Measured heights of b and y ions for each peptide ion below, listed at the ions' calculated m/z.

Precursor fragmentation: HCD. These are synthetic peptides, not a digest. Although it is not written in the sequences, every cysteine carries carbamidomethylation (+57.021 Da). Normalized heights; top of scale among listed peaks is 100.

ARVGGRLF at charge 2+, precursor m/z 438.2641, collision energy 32
166.0863	32	y1
228.1455	18	b2
279.1703	11	y2
299.1826	54	b6 2+
324.6950	5	y6 2+
355.7246	5	b7 2+
384.2354	6	b4
402.7456	4	y7 2+
441.2568	8	b5
492.2929	5	y4
549.3143	61	y5
648.3828	100	y6

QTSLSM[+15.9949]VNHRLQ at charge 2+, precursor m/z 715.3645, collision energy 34
147.0764	17	y1
230.1135	64	b2
260.1605	12	y2
317.1456	20	b3
383.7196	5	y6 2+
416.2616	53	y3
430.2296	5	b4
457.2373	8	y7 2+
500.7533	23	y8 2+
517.2617	4	b5
553.3205	64	y4
557.2953	11	y9 2+
585.7878	8	b10 2+
600.8113	24	y10 2+
642.3299	8	b11 2+
651.3351	19	y11 2+
667.3634	100	y5
766.4318	61	y6
913.4672	19	y7
1000.4993	51	y8
1113.5834	11	y9
1200.6154	22	y10
1283.6525	1	b11
1301.6631	3	y11

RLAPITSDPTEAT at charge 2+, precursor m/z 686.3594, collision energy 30
191.1026	47	y2
320.1452	5	y3
326.7107	3	b6 2+
341.2296	17	b3
427.7402	3	b8 2+
476.2665	7	b9 2+
518.2457	16	y5
526.7904	3	b10 2+
551.3664	27	b5
652.4141	16	b6
739.4461	12	b7
854.4730	100	b8
1031.4891	3	y10
1052.5735	22	b10
1181.6161	32	b11

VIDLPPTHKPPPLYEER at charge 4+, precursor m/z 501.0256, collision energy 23
213.1598	19	b2
298.6374	2	y4 2+
304.1616	3	y2
328.1867	4	b3
433.2041	4	y3
452.2322	3	y7 2+
469.2783	2	b13 3+
488.5929	2	y12 3+
520.9438	100	y13 3+
558.6385	12	y14 3+
564.8060	3	y9 2+
596.2675	8	y4
596.9808	84	y15 3+
633.3355	3	y10 2+
634.6755	26	y16 3+
709.3515	2	y5
732.3857	11	y12 2+
780.9121	26	y13 2+
806.4043	2	y6
837.4541	2	y14 2+
1000.5098	3	y8

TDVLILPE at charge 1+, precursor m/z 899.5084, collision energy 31
217.0819	9	b2
245.1132	33	y2
316.1503	54	b3
358.1973	11	y3
429.2344	100	b4
542.3184	58	b5
655.4025	4	b6

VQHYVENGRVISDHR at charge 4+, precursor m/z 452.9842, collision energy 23
228.1343	12	b2
312.1779	38	y2
365.1932	6	b3
470.2596	6	y8 2+
482.2479	12	y12 3+
499.9197	12	b13 3+
514.2368	6	y4
527.2811	38	y9 2+
527.9342	100	y13 3+
545.6060	12	b14 3+
570.6204	19	y14 3+
591.8024	50	y10 2+
641.3365	6	y11 2+
722.8682	6	y12 2+
791.3976	12	y13 2+

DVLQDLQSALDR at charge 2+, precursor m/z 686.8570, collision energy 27
175.1190	11	y1
215.1026	69	b2
290.1459	13	y2
328.1867	25	b3
403.2299	12	y3
456.2453	7	b4
474.2671	14	y4
523.2673	17	y9 2+
561.2991	50	y5
571.2722	22	b5
579.8093	36	y10 2+
684.3563	8	b6
689.3577	47	y6
802.4418	33	y7
812.4149	2	b7
899.4469	4	b8
917.4687	100	y8
1045.5272	61	y9
1158.6113	19	y10

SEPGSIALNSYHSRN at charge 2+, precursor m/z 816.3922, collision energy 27
217.0819	3	b2
376.1939	3	y3
458.1881	2	b5
513.2528	3	y4
571.2722	2	b6
631.3178	2	y11 2+
676.3162	3	y5
708.3549	100	y13 2+
750.3655	2	b14 2+
755.3934	1	b8
763.3482	4	y6
877.3911	8	y7
990.4752	7	y8
1061.5123	13	y9
1174.5963	3	y10
1318.6498	2	y12
1415.7026	3	y13

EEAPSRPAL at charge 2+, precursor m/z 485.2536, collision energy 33
132.1019	4	y1
259.0925	19	b2
300.1918	6	y3
320.6925	70	y6 2+
330.1296	2	b3
356.2110	3	y7 2+
456.2929	5	y4
543.3250	33	y5
640.3777	100	y6
711.4148	37	y7
840.4574	2	y8

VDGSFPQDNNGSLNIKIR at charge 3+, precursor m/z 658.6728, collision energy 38
175.1190	100	y1
215.1026	52	b2
272.1241	27	b3
288.2030	43	y2
359.1561	14	b4
416.2980	62	y3
450.7849	6	y8 2+
507.8064	6	y9 2+
529.3820	30	y4
622.3413	8	y11 2+
643.4250	51	y5
686.3706	17	y12 2+
734.8970	77	y13 2+
756.5090	24	y6
843.5411	33	y7
900.5625	72	y8
1014.6055	31	y9
1128.6484	50	y10
1243.6753	66	y11
1371.7339	24	y12
1468.7866	27	y13

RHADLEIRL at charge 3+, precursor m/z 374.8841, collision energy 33
132.1019	7	y1
147.5873	40	b2 2+
183.1059	13	b3 2+
240.6193	91	b4 2+
288.2030	50	y2
294.1673	78	b2
297.1613	2	b5 2+
365.2044	13	b3
401.2871	70	y3
480.2314	100	b4
496.2752	4	b8 2+
530.3297	79	y4
593.3154	8	b5
643.4138	29	y5
722.3580	4	b6
758.4407	16	y6
829.4778	3	y7

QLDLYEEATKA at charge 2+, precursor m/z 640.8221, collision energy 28
218.1499	35	y2
242.1499	28	b2
319.1976	21	y3
357.1768	17	b3
390.2347	25	y4
406.1953	7	y7 2+
462.7373	4	y8 2+
470.2609	6	b4
519.2773	28	y5
596.2982	9	b10 2+
633.3243	2	b5
648.3199	71	y6
762.3668	2	b6
811.3832	100	y7
891.4094	1	b7
924.4673	21	y8
962.4465	2	b8
1039.4943	72	y9
1063.4943	2	b9
1152.5782	8	y10

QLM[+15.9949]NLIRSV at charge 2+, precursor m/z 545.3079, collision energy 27
118.0863	3	y1
205.1183	15	y2
242.1499	19	b2
361.2194	89	y3
389.1853	8	b3
424.7366	20	y7 2+
443.2524	7	b7 2+
474.3035	100	y4
481.2786	9	y8 2+
486.7684	19	b8 2+
503.2282	3	b4
587.3875	30	y5
616.3123	6	b5
701.4304	66	y6
729.3964	3	b6
848.4658	52	y7
885.4975	2	b7
961.5499	7	y8
972.5295	4	b8